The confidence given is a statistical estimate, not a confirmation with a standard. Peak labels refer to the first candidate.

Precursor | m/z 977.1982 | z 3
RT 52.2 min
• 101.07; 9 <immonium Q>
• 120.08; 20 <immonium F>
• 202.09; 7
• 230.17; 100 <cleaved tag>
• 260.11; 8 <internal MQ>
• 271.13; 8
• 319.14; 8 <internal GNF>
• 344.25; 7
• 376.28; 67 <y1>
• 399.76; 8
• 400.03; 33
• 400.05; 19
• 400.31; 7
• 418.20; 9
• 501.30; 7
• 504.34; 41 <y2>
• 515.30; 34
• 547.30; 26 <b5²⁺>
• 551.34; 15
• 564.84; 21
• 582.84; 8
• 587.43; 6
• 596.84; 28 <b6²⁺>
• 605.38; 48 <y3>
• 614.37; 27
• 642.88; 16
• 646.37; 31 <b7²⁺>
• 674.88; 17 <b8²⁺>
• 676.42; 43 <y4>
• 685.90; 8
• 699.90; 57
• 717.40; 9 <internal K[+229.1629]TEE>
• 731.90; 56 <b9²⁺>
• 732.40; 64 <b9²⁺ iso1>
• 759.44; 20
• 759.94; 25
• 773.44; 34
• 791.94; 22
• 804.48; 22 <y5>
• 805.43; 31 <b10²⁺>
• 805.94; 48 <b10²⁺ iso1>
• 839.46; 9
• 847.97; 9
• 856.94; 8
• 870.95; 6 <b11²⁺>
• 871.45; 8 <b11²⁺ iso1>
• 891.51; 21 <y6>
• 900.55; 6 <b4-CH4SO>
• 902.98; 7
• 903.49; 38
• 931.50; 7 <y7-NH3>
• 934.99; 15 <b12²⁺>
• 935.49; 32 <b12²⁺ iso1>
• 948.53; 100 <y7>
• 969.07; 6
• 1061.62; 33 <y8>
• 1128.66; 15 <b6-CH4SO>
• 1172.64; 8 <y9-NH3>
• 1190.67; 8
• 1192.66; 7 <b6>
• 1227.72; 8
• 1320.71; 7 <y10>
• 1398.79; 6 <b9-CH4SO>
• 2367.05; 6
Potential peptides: {"[+229.1629]-M[+15.9949]K[+229.1629]TEEVVGNFMQIGSQATQK[+229.1629]": "99%"}
Calculated mass: 2928.5657 Da; Explained intensity: 66%; Taxon: Rattus norvegicus; Neutral mass: 2928.573 Da

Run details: Source organism: Rattus norvegicus. Digestion was done with trypsin. Measured on Q Exactive (HCD).